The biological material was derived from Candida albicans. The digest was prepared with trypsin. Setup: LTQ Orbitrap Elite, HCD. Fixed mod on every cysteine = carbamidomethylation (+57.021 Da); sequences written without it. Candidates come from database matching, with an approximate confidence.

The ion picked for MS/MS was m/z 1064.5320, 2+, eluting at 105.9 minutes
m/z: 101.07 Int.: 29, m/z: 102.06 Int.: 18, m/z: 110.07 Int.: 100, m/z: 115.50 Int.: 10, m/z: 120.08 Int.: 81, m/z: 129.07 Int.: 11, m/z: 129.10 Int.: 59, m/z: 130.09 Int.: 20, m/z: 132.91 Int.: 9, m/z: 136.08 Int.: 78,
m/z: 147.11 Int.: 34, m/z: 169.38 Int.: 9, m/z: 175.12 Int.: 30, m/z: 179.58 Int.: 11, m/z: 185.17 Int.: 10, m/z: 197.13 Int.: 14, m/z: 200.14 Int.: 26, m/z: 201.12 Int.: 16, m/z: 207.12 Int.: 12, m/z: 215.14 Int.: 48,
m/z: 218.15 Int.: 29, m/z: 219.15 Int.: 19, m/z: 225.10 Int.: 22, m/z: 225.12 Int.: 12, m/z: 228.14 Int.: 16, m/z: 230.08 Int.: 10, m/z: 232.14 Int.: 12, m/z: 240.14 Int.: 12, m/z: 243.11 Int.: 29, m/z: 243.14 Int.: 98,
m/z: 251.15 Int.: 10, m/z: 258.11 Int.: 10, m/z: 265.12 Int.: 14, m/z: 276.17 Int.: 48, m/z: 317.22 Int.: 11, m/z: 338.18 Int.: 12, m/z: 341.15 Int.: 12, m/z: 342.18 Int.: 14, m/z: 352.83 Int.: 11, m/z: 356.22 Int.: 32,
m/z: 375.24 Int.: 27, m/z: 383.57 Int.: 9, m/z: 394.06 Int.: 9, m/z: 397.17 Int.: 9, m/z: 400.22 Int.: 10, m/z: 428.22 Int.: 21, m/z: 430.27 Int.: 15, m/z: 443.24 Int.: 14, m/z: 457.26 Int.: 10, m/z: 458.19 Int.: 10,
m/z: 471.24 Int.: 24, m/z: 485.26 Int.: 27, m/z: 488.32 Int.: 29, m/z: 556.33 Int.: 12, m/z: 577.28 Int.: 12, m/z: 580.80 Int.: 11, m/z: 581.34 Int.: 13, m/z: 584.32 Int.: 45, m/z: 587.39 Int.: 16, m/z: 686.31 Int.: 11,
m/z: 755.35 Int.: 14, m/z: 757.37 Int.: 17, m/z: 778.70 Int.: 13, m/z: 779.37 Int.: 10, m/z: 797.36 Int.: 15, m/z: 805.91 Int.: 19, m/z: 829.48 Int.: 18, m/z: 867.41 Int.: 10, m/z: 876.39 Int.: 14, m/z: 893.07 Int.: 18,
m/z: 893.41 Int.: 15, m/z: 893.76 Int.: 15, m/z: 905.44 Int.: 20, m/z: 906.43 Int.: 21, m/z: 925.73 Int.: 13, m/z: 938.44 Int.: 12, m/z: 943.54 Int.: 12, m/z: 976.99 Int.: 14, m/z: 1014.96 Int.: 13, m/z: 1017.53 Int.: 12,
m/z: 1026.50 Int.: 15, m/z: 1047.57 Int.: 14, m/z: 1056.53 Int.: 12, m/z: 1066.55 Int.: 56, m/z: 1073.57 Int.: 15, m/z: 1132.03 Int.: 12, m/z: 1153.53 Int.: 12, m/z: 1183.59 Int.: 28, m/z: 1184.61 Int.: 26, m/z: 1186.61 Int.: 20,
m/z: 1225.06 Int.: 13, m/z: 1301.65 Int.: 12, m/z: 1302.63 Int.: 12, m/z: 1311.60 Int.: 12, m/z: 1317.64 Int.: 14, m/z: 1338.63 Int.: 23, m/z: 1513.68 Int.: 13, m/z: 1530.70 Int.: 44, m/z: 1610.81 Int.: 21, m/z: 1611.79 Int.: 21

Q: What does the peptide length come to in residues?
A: The peptide has 18 residues.

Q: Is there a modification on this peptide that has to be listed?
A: No, there is none to report.

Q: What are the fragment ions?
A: y1 at 175.12, y2 at 276.17, y3 at 375.24, y4 at 488.32, y5 at 587.39, y7 at 829.48, y8 at 943.54, y10 at 1186.61, y11 at 1301.65, y13 at 1530.70, b2 at 243.14, b3 at 356.22, b4 at 485.26, y13-NH3 at 1513.68, b2-H2O at 225.12, a2 at 215.14, internal NQV at 342.18, internal IDND at 458.19, imm. Q at 101.07, imm. E at 102.06

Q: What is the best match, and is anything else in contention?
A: {"IEIEIDNDNENNQVLVTR": 0.99}